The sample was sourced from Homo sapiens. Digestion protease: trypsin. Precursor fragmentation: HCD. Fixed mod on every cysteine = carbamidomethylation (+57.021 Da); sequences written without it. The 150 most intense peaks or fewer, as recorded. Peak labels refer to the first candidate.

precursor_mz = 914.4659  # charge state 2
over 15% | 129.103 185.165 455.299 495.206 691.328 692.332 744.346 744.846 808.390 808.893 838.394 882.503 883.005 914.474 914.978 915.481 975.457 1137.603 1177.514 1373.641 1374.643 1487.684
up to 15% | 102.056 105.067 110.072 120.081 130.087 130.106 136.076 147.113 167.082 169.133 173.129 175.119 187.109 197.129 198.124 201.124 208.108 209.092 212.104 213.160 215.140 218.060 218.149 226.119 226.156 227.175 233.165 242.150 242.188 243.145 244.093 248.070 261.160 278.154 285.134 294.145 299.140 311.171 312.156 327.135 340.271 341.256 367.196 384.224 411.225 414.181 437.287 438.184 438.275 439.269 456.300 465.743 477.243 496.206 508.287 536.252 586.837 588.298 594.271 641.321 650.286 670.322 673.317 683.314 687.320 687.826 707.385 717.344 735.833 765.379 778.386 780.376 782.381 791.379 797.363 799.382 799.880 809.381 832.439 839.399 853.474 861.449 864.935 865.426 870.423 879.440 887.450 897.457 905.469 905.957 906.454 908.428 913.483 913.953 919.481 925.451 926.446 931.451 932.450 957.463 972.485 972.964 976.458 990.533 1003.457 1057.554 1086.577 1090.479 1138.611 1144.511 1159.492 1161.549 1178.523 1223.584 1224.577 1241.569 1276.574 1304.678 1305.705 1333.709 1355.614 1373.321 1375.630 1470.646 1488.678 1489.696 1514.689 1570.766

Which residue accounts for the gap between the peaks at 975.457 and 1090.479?
The observed gap, 115.022, agrees with the residue mass of aspartate (D), 115.027.

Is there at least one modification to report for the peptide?
No.

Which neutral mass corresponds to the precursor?
1826.917 Da. Working: subtract the proton mass 1.00728 from the m/z, then multiply by 2.

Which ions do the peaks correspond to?
y1 = 147.113 | y2 = 278.154 | y3 = 438.184 | y4 = 495.206 | y5 = 594.271 | y6 = 691.328 | y7 = 838.394 | y8 = 975.457 | y9 = 1090.479 | y10 = 1177.514 | y11 = 1276.574 | y12 = 1373.641 | y12++ = 687.320 | y13 = 1487.684 | y13++ = 744.346 | y14++ = 808.390 | y15++ = 864.935 | b2 = 213.160 | b3 = 341.256 | b4 = 455.299 | b8 = 853.474 | b9 = 990.533 | b10 = 1137.603 | b12 = 1333.709 | y1-H2O = 129.103 | y1-NH3 = 130.087 | y10-H2O = 1159.492 | y12-H2O = 1355.614 | y13-NH3 = 1470.646 | y13-NH3++ = 735.833 | y14-H2O++ = 799.382 | b4-H2O = 437.287 | b4-NH3 = 438.275 | a2 = 185.165 | prec-H2O++ = 905.469 | prec-NH3++ = 905.957 | prec++ = 914.474 | internal PV-CO = 169.133 | internal VS = 187.109 | internal PV = 197.129 | internal NP = 212.104 | internal GC = 218.060 | internal IK = 242.188 | internal KN = 243.145 | internal HF = 285.134 | internal NPV = 311.171 | internal PVGC = 414.181 | internal KNPV = 439.269 | internal PVSDHF = 683.314 | imm H = 110.072 | imm F = 120.081 | y1-H2O isotope = 130.106 | b4 isotope = 456.300 | y4 isotope = 496.206 | y12++ isotope = 687.826 | y6 isotope = 692.332 | y13++ isotope = 744.846 | y14-H2O++ isotope = 799.880 | y14++ isotope = 808.893 | y7 isotope = 839.399 | prec-NH3++ isotope = 906.454 | prec++ isotope = 914.978 | prec++ 2nd isotope = 915.481 | y8 isotope = 976.458 | b10 isotope = 1138.611 | y10 isotope = 1178.523 | y12 isotope = 1374.643 | y13 isotope = 1488.678

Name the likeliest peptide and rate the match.
#1 VIKNPVSDHFPVGCMK	firm

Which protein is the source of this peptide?
Ribosomal RNA small subunit methyltransferase NEP1 (EMG1, Q92979), residues 158 to 173.

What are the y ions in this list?
y1, y2, y3, y4, y5, y6, y7, y8, y9, y10, y11, y12, y13, y14 and y15.

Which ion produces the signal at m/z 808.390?
m/z 808.390 is y14++: the last 14 residues (KNPVSDHFPVGCMK), charge 2+.